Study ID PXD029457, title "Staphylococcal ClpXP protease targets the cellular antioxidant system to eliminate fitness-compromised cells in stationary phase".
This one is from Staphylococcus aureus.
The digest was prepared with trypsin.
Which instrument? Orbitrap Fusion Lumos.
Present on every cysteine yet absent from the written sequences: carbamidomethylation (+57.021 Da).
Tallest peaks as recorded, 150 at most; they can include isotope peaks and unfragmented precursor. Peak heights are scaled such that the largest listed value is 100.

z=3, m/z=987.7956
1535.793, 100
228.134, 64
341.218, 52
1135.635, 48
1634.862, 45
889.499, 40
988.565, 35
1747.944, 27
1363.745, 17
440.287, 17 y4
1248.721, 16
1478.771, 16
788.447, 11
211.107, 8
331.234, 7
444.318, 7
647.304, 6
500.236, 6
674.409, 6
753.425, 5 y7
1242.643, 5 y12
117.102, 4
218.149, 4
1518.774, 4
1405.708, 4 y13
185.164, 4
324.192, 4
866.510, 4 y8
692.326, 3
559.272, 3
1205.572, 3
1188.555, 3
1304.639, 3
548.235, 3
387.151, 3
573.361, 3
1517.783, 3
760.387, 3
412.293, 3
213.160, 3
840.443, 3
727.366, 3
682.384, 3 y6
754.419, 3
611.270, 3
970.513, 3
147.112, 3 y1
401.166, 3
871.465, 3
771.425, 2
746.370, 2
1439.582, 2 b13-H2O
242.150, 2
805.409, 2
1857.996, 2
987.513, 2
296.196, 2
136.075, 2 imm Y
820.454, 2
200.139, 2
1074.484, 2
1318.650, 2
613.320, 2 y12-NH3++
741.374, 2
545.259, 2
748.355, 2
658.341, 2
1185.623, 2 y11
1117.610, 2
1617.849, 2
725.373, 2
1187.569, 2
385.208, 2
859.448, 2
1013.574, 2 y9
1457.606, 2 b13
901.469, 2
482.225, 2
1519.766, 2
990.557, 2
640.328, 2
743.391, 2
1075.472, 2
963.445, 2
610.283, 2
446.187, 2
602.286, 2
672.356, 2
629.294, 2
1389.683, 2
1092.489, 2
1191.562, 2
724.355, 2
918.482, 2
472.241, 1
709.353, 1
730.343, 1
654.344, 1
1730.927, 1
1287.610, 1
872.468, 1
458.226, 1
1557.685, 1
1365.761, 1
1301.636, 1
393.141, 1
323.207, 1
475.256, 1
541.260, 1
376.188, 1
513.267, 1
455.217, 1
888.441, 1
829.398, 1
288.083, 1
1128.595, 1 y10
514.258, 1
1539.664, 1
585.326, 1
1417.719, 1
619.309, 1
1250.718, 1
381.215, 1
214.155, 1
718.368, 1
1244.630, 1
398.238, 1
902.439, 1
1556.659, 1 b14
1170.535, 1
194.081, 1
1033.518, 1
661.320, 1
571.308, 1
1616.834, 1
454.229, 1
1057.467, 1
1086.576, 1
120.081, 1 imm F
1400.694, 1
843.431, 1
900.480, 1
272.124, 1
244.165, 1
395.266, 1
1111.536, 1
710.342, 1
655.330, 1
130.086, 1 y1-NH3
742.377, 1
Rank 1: GEGDSPWIHFDDTVYGGDFLANQPPVK 90%
Modified residues: none | Molecular formula: C135H189N33O43 | Mass error: +1.1 ppm | Bonds covered: 11 of 26 | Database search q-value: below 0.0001 | Precursor neutral mass: 2960.365 Da | Stretches of unproven order: G1-T13, N22-Q23, P24-V26
Another precursor seems to contribute: VQLVGDDLFVTNTEILAK, 2+, precursor 988.04. Ions: y2 (218.15), b2 (228.13), y3 (331.23), b3 (341.22), y4 (444.32), y5 (573.36), y6 (674.41), y7 (788.45), b8 (840.44), y8 (889.50), b9 (987.51), y9 (988.57), b10 (1086.58), y10 (1135.64), y11 (1248.72), y12 (1363.75), y13 (1478.77), y14 (1535.79), y15 (1634.86), y16 (1747.94)